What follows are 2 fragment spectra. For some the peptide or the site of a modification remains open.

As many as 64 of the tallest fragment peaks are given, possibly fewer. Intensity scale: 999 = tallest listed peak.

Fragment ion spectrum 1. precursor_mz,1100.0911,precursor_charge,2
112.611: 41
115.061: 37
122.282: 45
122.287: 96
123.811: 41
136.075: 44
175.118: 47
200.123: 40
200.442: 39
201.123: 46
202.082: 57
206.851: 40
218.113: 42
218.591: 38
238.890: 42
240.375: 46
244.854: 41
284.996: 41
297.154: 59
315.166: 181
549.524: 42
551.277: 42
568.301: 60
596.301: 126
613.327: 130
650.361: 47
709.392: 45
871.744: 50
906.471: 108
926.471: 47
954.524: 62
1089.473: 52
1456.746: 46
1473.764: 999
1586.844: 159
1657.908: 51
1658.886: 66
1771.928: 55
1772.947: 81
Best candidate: NSLLNALPEEVIQQTFNLR
Conf.: 0.99
Formula: C97H159N27O31
Assigned peaks:
m/z 175.118: y1
m/z 201.123: internal-SL
m/z 202.082: b2
m/z 297.154: b3-H2O
m/z 315.166: b3
m/z 596.301: b6-NH3
m/z 613.327: b6
m/z 650.361: y5
m/z 709.392: b7-NH3
m/z 906.471: y7
m/z 1456.746: y12-NH3
m/z 1473.764: y12
m/z 1586.844: y13
m/z 1771.928: y15

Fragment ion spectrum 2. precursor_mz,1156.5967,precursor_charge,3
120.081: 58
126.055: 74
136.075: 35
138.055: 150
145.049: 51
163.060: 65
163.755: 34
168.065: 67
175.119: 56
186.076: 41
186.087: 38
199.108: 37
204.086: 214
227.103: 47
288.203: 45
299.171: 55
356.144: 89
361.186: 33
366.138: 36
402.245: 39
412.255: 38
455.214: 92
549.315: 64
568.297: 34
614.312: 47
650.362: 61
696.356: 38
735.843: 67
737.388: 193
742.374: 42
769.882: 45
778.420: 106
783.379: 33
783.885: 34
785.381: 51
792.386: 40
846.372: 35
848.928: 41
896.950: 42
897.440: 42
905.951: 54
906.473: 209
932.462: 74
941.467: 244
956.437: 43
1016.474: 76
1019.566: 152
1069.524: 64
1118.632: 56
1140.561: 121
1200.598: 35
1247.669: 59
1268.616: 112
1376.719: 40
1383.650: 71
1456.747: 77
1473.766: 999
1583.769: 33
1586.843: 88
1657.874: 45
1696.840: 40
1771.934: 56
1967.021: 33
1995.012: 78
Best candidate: TN[Deamidated]DRPSIGNLAGAN[Deamidated]SLLNALPEEVIQQTFNLR
Conf.: 0.80
Other possibilities: TNDRPSIGN[Deamidated]LAGAN[Deamidated]SLLNALPEEVIQQTFNLR, probability 0.05
The doubt is over which residue is modified.
Assigned peaks, taking the likeliest candidate:
m/z 120.081: imm(F)
m/z 175.119: y1
m/z 186.087: internal-NA
m/z 199.108: internal-PE-CO
m/z 227.103: internal-PE
m/z 288.203: y2
m/z 299.171: internal-NLA
m/z 356.144: internal-PEE
m/z 402.245: y3
m/z 412.255: internal-LLNA
m/z 455.214: internal-PEEV
m/z 549.315: y4
m/z 568.297: internal-PEEVI
m/z 650.362: y5
m/z 696.356: internal-PEEVIQ
m/z 735.843: b15(2+)
m/z 737.388: y12(2+)
m/z 778.420: y6
m/z 783.379: b16-H2O(2+)
m/z 783.885: b16-H2O(2+)+i
m/z 785.381: b7
m/z 792.386: b16(2+)
m/z 848.928: b17(2+)
m/z 896.950: b18-H2O(2+)
m/z 897.440: b18-NH3(2+)
m/z 905.951: b18(2+)
m/z 906.473: y7
m/z 932.462: b19-H2O(2+)
m/z 941.467: b19(2+)
m/z 956.437: b9
m/z 1019.566: y8
m/z 1069.524: b10
m/z 1118.632: y9
m/z 1140.561: b11
m/z 1247.669: y10
m/z 1268.616: b13
m/z 1376.719: y11
m/z 1383.650: b14
m/z 1456.747: y12-NH3
m/z 1473.766: y12
m/z 1583.769: b16
m/z 1586.843: y13
m/z 1657.874: y14
m/z 1696.840: b17
m/z 1771.934: y15
m/z 1967.021: a20
m/z 1995.012: b20

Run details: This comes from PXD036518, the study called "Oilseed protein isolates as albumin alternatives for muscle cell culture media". Experimental condition: organism: Glycine max; material: soybean protein isolate; extract: alkaline extraction, acid precipitation, soluble at pH 7.2, ultrafiltration 3 kDa. Proteins were cut into peptides with trypsin. Run on Orbitrap Exploris 480, fragmented with HCD.